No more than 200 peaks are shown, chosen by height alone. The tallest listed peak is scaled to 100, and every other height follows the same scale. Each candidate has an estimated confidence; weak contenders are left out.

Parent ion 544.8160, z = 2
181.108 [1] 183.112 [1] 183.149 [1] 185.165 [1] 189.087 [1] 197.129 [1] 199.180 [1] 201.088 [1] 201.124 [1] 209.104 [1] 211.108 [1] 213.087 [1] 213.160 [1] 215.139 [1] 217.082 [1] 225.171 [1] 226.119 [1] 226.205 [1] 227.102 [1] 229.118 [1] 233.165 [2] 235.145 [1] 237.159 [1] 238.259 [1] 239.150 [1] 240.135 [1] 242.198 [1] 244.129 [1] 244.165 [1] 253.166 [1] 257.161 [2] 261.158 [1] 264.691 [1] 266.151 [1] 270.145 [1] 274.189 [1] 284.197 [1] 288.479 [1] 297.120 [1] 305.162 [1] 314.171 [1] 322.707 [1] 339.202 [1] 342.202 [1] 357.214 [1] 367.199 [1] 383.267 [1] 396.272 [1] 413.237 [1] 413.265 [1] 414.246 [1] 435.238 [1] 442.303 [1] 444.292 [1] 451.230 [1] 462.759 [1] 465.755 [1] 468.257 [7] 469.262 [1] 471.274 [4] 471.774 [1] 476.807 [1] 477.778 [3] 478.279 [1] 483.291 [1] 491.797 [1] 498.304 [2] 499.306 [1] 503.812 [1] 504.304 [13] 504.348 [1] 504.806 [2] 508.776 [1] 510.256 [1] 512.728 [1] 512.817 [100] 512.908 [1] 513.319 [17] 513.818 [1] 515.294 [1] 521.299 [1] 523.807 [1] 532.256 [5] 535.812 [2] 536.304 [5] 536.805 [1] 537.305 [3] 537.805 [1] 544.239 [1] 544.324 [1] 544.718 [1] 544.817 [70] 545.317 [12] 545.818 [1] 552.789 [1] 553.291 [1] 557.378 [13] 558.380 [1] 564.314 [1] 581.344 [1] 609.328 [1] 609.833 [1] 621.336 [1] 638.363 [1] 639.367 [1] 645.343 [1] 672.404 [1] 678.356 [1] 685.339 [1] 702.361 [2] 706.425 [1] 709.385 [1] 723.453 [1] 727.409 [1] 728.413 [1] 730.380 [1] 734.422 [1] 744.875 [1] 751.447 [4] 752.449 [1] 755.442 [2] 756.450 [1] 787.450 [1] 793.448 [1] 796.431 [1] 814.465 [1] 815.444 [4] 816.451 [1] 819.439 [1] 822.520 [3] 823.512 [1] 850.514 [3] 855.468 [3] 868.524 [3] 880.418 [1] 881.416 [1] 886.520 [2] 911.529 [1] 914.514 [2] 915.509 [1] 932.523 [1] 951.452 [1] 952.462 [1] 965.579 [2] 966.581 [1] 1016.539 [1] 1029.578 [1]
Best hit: RLM(+15.99)DLGLVR (prob. 0.99)
Source protein: Ferrous iron transport protein A (feoA-2, Q8KGB1); Location: 26-34; Species: Chlorobaculum tepidum; Precursor neutral mass: 1087.617 Da
Ion assignments:
512.817	precursor-64^2
544.817	precursor^2
513.319	precursor-64^2 isotope
557.378	y5
545.317	precursor^2 isotope
468.257	b4-64
532.256	b4
536.304	precursor-17^2
751.447	b7-64
815.444	b7
850.514	b8-64
868.524	y8-64
257.161	y2-17
914.514	b8
755.442	y7-64
702.361	b6
535.812	precursor-18^2
886.520	a8
638.363	b6-64
242.198	a2
672.404	y6
558.380	y5 isotope
469.262	b4-64 isotope
536.805	precursor-17^2 isotope
932.523	y8
787.450	a7
444.292	y4
645.343	b5
274.189	y2
819.439	y7
314.171	b5-18^2
756.450	y7-64 isotope
685.339	b6-17
513.818	precursor-64^2 2nd isotope
752.449	b7-64 isotope
816.451	b7 isotope
639.367	b6-64 isotope
581.344	b5-64
545.818	precursor^2 2nd isotope
253.166	b2-17

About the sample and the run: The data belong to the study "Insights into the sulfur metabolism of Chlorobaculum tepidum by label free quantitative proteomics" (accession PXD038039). Organism of origin: Chlorobaculum tepidum TLS. The sample: material: extracellular sulfur globules; time: 40 hours post incubation. The peptides result from digestion with trypsin. Fragmented by HCD.